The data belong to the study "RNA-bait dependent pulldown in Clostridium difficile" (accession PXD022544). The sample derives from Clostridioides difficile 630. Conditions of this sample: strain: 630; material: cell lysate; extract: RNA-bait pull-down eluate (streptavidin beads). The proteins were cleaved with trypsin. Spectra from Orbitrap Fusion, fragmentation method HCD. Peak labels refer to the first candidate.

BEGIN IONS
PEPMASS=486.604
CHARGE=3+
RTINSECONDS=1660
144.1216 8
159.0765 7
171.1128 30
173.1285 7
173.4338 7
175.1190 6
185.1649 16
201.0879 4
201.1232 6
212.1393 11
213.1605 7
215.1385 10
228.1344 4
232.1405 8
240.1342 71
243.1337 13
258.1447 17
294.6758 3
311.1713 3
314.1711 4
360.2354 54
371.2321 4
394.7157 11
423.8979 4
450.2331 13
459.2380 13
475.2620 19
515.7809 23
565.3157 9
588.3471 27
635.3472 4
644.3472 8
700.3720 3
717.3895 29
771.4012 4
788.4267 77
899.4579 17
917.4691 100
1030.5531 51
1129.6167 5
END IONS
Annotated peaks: 159.0765 -> internal GT | 171.1128 -> b2 | 173.1285 -> internal TV-CO | 175.1190 -> y1 | 185.1649 -> internal VI-CO | 201.0879 -> internal EA | 201.1232 -> internal TV | 213.1605 -> internal VI | 215.1385 -> internal IE-CO | 228.1344 -> b3 | 232.1405 -> y2 | 240.1342 -> internal VGT-H2O | 243.1337 -> internal IE | 258.1447 -> internal VGT | 294.6758 -> y5 2+ | 311.1713 -> b4-H2O | 314.1711 -> internal IEA | 360.2354 -> y3 | 371.2321 -> internal GTVI | 394.7157 -> y7 2+ | 450.2331 -> y8-H2O 2+ | 459.2380 -> y8 2+ | 475.2620 -> y4 | 515.7809 -> y9 2+ | 565.3157 -> y10 2+ | 588.3471 -> y5 | 635.3472 -> y12-H2O 2+ | 644.3472 -> y12 2+ | 717.3895 -> y6 | 771.4012 -> y7-NH3 | 788.4267 -> y7 | 899.4579 -> y8-H2O | 917.4691 -> y8 | 1030.5531 -> y9 | 1129.6167 -> y10
Ranked matches: {"AVGTVIEAELDKGR": "confident, 99%"}
PTMs: none | Calculated monoisotopic mass: 1456.7886 Da | Share of listed intensity explained: 95% | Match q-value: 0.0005 | Source protein: Translation initiation factor IF-2 (infB, Q18BH4) | Protein positions: 322-335 | Protein's organism: Clostridioides difficile | Stretches of unproven order: A1-V2